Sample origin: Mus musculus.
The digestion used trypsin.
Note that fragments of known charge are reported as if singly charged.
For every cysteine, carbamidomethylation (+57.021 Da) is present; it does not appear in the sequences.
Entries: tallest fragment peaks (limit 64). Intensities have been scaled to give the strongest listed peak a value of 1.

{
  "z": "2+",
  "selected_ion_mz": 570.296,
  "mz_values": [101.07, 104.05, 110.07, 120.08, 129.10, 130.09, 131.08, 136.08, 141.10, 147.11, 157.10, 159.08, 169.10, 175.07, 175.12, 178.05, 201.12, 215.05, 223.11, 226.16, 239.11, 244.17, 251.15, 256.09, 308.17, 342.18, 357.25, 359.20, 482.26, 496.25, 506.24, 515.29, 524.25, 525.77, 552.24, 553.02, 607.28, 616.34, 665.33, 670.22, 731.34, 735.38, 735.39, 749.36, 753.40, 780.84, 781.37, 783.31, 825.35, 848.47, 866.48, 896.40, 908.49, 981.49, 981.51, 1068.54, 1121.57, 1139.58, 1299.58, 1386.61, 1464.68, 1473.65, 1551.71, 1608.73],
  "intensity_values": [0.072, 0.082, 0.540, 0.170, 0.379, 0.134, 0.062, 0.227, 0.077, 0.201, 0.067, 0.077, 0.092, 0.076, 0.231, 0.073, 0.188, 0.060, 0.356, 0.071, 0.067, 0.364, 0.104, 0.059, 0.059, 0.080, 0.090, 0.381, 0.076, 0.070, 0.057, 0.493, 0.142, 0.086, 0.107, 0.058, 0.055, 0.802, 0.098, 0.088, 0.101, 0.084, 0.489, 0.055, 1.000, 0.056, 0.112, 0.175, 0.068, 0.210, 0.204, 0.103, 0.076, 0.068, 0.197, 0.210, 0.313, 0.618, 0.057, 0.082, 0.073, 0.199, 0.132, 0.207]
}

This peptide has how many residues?
A total of 11 residues.

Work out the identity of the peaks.
175.12: y1, 359.20: y3, 515.29: y5, 616.34: y6, 753.40: y7, 866.48: y8, 981.51: y9, 1068.54: y10, 159.08: b2, 524.25: b5, 781.37: b8, 342.18: y3-NH3, 735.39: y7-H2O, 848.47: y8-H2O, 482.26: y9-H2O++, 525.77: y10-H2O++, 256.09: b3-H2O, 506.24: b5-H2O, 607.28: b6-H2O, 131.08: a2, 1139.58: prec, 129.10: GV-CO internal, 157.10: GV internal, 239.11: HT internal, 251.15: LH internal, 110.07: imm. H

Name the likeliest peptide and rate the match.
#1 ASN(+0.98)LHTGVPSR (prob. 0.99)

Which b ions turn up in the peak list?
b2, b5 and b8.

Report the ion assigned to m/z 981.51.
The annotation at m/z 981.51 is y9, which stands for the last 9 residues (NLHTGVPSR), charge 1+.